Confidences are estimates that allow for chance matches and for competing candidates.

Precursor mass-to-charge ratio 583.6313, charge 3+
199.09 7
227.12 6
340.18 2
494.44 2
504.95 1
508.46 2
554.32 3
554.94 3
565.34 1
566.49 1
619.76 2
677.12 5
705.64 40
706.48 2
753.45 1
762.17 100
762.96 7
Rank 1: (+26.02)-SLLGNMVEGVSKGFER (35%); alternatively other (65%)
Fragment ions: {"227.12": "b2", "340.18": "b3", "494.44": "b5-NH3", "554.32": "y10 2+", "677.12": "y12 2+", "705.64": "y13 2+", "762.17": "y14 2+"}

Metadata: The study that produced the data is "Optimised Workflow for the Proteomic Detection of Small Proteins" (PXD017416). Species of origin: Bacillus subtilis subsp. subtilis str. 168. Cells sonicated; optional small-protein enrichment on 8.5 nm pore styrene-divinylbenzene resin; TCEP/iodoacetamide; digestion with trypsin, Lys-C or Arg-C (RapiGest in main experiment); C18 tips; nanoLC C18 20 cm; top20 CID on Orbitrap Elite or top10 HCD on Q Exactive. Conditions of this sample: strain: 168 trp+; material: cells (intracellular proteins); extract: Arg-C digest; method: LTQ Orbitrap Elite, CID. Digest: trypsin. Spectra were acquired by CID fragmentation. Fragment masses are of low resolution, good to about 0.5 m/z.